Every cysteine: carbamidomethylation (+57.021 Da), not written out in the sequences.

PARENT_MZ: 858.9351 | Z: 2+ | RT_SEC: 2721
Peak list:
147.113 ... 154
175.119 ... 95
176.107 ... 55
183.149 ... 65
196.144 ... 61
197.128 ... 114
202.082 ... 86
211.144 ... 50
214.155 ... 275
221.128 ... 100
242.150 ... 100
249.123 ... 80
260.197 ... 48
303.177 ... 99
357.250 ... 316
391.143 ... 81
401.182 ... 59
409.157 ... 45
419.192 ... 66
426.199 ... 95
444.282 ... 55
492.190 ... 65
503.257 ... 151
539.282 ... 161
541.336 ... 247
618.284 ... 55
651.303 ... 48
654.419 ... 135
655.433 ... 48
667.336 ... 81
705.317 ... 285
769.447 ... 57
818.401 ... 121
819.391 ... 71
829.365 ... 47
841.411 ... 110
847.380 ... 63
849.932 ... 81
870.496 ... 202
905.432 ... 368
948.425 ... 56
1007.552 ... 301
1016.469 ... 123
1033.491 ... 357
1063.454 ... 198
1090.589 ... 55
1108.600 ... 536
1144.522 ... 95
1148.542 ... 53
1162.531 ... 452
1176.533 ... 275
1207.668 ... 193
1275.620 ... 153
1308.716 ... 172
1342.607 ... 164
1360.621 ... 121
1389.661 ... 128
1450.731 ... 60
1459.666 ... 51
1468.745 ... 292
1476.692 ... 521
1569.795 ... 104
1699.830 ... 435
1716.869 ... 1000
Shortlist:
  FTCTVTHTDLPSPLK	99%
Calculated mass: 1715.8553 Da
Precursor error: +0.2 ppm
Explained intensity: 53%
Cleavages seen: 14 of 14
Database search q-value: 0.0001
Neutral mass: 1715.856 Da
Residues whose order the peaks leave open: none
Fragment ions:
- 1716.869: parent
- 1108.600: y10
- 357.250: y3
- 1007.552: y9
- 1468.745: y13
- 1176.533: b10
- 541.336: y5
- 870.496: y8
- 1063.454: b9
- 1207.668: y11
- 1308.716: y12
- 1342.607: b12-H2O
- 147.113: y1
- 654.419: y6
- 1360.621: b12
- 1569.795: y14
- 221.128: a2
- 849.932: parent-H2O++
- 391.143: b3-H2O
- 249.123: b2
- 183.149: LP-CO internal
- 492.190: b4-H2O
- 847.380: b7
- 1450.731: y13-H2O
- 769.447: y7
- 948.425: b8
- 444.282: y4
- 1090.589: y10-H2O
- 1148.542: a10
- 211.144: LP internal
- 260.197: y2
- 829.365: b7-H2O
- 409.157: b3

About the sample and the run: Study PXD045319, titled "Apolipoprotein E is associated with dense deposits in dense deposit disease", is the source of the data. Species: Homo sapiens. The sample: material: laser-microdissected glomeruli (FFPE kidney biopsy); clinical group: dense deposit disease. The digesting enzyme was trypsin.